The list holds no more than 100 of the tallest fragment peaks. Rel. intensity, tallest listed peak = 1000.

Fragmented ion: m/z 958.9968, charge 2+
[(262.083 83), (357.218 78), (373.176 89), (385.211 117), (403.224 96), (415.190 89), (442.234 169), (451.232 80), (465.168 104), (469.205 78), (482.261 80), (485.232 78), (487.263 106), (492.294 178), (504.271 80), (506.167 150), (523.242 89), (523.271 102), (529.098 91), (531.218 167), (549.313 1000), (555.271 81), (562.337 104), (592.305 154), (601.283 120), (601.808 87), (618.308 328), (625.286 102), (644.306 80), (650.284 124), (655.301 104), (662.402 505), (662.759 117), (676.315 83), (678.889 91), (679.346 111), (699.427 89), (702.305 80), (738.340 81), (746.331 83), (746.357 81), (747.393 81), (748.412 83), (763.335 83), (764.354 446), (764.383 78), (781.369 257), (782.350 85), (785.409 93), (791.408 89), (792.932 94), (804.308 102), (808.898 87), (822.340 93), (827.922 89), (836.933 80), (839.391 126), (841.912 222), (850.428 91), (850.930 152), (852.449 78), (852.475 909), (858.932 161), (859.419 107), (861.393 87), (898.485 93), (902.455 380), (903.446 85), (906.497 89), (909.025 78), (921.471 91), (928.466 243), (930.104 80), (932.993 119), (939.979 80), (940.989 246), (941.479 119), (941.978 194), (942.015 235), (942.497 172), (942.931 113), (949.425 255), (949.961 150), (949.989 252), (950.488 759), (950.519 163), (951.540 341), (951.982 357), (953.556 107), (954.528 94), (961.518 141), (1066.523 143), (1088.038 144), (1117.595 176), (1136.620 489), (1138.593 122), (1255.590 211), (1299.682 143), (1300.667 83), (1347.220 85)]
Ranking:
1. LSTTTNYGQVW[Trp->Kynurenin]IGGFIR (confidence 0.90)
Mods: oxidation to kynurenine on W11; Theoretical neutral mass: 1915.9792 Da; Bonds covered: 11 of 16; Protein: PRG3 protein (PRG3, A4IFU0); Protein positions: 144-160; Species: Bos taurus; Precursor neutral mass: 1915.979 Da
Assigned peaks: y4 492.294, y5 549.313, y6 662.402, y7 852.475, y8 951.540, y10 1136.620, y11 1299.682, y15^2+ 858.932, y16^2+ 902.455, b4 403.224, b5 504.271, b6 618.308, b7 781.369, b11 1255.590, y15-NH3^2+ 850.428, b4-H2O 385.211, b6-NH3 601.283, b7-NH3 764.354, b9-NH3 949.425, p-H2O^2+ 949.989, p-NH3^2+ 950.488, y15-NH3^2+ isotope 850.930

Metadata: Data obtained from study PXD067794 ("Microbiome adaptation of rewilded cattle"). The sample under study is from Bos taurus. Sample details: material: feces; setting: rewilded free-ranging herd, forest and coastal foraging; extract: microbial cell protein, in-gel tryptic digest. The protein sample was treated with trypsin for digestion. The instrument was timsTOF Pro.